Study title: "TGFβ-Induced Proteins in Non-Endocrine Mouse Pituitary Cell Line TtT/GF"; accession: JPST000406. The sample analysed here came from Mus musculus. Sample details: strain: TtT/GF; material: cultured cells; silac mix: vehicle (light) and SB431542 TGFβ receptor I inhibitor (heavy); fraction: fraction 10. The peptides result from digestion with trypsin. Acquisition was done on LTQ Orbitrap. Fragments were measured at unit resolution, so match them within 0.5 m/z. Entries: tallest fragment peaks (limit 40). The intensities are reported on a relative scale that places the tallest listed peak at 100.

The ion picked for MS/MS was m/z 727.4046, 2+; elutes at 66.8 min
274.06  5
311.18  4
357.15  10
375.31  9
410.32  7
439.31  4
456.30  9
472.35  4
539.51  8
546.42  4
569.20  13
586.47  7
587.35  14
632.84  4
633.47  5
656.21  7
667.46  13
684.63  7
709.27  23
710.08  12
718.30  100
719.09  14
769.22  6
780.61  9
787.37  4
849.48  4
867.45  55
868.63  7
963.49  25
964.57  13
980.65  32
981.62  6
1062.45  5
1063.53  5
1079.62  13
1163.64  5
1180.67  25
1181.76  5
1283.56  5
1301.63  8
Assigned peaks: {"410.32": "y4", "539.51": "y5 +E", "667.46": "y6 +Q", "780.61": "y7 +L", "867.45": "y8 +S", "980.65": "y9 +L", "1079.62": "y10 +V", "1180.67": "y11 +T", "274.06": "b2 +C[+57.0215]L", "375.31": "b3 +T", "587.35": "b5 +VL", "787.37": "b7 +SL", "1301.63": "b12", "849.48": "y8-H2O", "963.49": "y9-NH3", "1163.64": "y11-NH3", "357.15": "b3-H2O", "456.30": "b4-H2O", "569.20": "b5-H2O", "656.21": "b6-H2O", "1283.56": "b12-H2O", "718.30": "parent-H2O^2", "868.63": "y8 isotope", "964.57": "y9-NH3 isotope", "981.62": "y9 isotope", "1181.76": "y11 isotope"}
Suggested sequence: C[+57.0215]LTVLSLQESGLK[+6.0201] - almost certain
Error: -0.5 ppm
Protein's organism: Mus musculus
Measured neutral mass: 1452.795 Da
Residues the ladder does not order: C1-L2, S10-L12